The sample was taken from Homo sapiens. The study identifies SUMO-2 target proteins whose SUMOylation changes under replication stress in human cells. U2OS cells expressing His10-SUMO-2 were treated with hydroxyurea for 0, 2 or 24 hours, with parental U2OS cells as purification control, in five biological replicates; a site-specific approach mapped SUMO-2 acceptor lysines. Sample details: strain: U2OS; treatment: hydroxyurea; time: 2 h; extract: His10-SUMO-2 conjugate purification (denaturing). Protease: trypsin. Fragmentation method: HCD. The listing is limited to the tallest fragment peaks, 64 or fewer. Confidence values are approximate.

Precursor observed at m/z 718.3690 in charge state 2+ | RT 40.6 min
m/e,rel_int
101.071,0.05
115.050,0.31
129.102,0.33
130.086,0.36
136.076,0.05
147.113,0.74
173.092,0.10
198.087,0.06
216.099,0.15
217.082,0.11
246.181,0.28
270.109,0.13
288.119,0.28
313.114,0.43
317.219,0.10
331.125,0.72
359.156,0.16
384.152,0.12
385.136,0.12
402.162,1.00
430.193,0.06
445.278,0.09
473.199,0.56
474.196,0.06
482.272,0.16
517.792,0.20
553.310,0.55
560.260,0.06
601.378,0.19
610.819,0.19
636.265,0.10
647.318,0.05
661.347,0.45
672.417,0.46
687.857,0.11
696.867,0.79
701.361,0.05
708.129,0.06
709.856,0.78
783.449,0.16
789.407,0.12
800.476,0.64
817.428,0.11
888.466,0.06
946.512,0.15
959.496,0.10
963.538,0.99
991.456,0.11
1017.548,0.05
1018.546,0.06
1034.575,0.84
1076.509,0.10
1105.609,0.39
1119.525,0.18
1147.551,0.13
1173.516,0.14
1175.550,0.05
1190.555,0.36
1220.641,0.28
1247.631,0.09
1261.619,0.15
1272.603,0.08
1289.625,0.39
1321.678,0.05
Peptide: (+43.01)-ATDAAYQARQAVK (99%)
Mods: carbamylation on the N-terminus | Molecular formula: C60H98N20O21 | Calculated monoisotopic mass: 1434.7215 Da | Precursor mass error: +1.3 ppm | Matched intensity: 85% | Cleavages seen: 12 of 12 | Measured neutral mass: 1434.723 Da | Residues whose order the peaks leave open: none
Interpreted peaks: 147.113 = y1, 246.181 = y2, 317.219 = y3, 445.278 = y4, 601.378 = y5, 672.417 = y6, 800.476 = y7, 963.538 = y8, 482.272 = y8++, 1034.575 = y9, 517.792 = y9++, 1105.609 = y10, 553.310 = y10++, 1220.641 = y11, 610.819 = y11++, 1321.678 = y12, 661.347 = y12++, 115.050 = b1, 216.099 = b2, 331.125 = b3, 402.162 = b4, 473.199 = b5, 636.265 = b6, 991.456 = b9, 1119.525 = b10, 560.260 = b10++, 1190.555 = b11, 1289.625 = b12, 129.102 = y1-H2O, 130.086 = y1-NH3, 783.449 = y7-NH3, 946.512 = y8-NH3, 1017.548 = y9-NH3, 198.087 = b2-H2O, 313.114 = b3-H2O, 384.152 = b4-H2O, 1272.603 = b12-NH3, 709.856 = precursor-NH3++, 217.082 = internal TD, 270.109 = internal TDA-H2O, 288.119 = internal TDA, 359.156 = internal TDAA, 101.071 = Q immonium, 136.076 = Y immonium, 1018.546 = y9-NH3 iso1